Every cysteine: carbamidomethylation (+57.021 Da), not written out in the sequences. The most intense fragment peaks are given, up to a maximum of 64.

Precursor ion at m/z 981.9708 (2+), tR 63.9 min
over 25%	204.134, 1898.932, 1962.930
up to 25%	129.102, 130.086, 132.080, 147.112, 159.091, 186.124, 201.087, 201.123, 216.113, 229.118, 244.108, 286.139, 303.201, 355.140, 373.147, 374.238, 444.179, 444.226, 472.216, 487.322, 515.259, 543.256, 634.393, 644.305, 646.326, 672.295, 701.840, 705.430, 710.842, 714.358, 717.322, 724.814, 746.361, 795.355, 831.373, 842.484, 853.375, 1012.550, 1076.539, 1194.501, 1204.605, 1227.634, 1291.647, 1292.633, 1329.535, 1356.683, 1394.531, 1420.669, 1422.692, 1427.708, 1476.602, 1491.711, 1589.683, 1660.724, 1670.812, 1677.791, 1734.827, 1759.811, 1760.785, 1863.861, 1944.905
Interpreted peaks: 129.102: y(1)-18 | 130.086: y(1)-17 | 147.112: y(1) | 159.091: imm(W) | 186.124: y(2)-18 | 201.087: AE internal | 201.123: a(2) | 204.134: y(2) | 216.113: GW-28 internal | 229.118: b(2) | 244.108: GW internal | 286.139: b(3) | 303.201: y(3) | 355.140: EGW-18 internal | 373.147: EGW internal | 374.238: y(4) | 444.226: a(4) | 472.216: b(4) | 487.322: y(5) | 515.259: a(5) | 543.256: b(5) | 634.393: y(6) | 644.305: a(6) | 646.326: y(12)^2 | 672.295: b(6) | 701.840: y(13)-18^2 | 705.430: y(7) | 710.842: y(13)^2 | 746.361: y(14)^2 | 795.355: b(14)^2 | 842.484: y(8) | 1012.550: y(10)-64 | 1076.539: y(10) | 1204.605: y(11) | 1291.647: y(12) | 1329.535: b(12) | 1356.683: y(13)-64 | 1420.669: y(13) | 1476.602: b(13) | 1491.711: y(14) | 1589.683: b(14) | 1660.724: b(15) | 1670.812: y(16)-64 | 1677.791: y(15) | 1734.827: y(16) | 1759.811: b(16) | 1863.861: y(17) | 1962.930: precursor
Interpretation: VEGWAESQSM[Oxidation]HAFLAVGK
Certainty: 0.99
Mods: oxidation on M10; Elemental formula: C87H131N23O27S; Calculated monoisotopic mass: 1961.9305 Da; Error: -1.8 ppm; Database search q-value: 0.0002; Measured neutral mass: 1961.927 Da; Order not shown by the fragments: S9-M10

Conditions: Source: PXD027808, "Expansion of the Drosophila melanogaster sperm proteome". The specimen is from Drosophila melanogaster. Peptides were generated by digestion with trypsin. The experiment used Q Exactive as its mass spectrometer.